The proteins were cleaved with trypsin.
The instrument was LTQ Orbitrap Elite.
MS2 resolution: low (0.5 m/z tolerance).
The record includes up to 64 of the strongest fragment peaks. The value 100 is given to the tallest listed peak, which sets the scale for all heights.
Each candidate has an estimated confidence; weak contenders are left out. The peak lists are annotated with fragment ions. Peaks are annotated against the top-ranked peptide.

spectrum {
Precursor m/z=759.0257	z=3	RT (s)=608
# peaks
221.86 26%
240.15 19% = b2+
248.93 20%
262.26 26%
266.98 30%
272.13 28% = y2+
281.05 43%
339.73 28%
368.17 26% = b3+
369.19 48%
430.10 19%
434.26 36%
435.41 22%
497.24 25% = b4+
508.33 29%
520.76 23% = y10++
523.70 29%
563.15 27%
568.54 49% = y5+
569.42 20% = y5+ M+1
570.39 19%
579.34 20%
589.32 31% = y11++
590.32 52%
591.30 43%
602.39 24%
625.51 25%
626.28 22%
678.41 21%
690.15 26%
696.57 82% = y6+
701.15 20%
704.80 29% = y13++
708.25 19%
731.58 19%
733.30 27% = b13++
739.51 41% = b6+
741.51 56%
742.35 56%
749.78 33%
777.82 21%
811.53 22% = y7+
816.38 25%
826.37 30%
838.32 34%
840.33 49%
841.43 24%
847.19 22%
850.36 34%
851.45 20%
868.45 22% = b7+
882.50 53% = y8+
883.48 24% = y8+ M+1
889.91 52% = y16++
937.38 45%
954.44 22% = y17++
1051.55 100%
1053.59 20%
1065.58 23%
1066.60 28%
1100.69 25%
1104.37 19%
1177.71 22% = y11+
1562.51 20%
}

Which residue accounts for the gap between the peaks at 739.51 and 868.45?
Taking the difference yields 128.94, in agreement with glutamate (E), residue mass 129.04.

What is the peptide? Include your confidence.
#1 (-17.03)-QQQEELETEHGTADQPAKPR 99%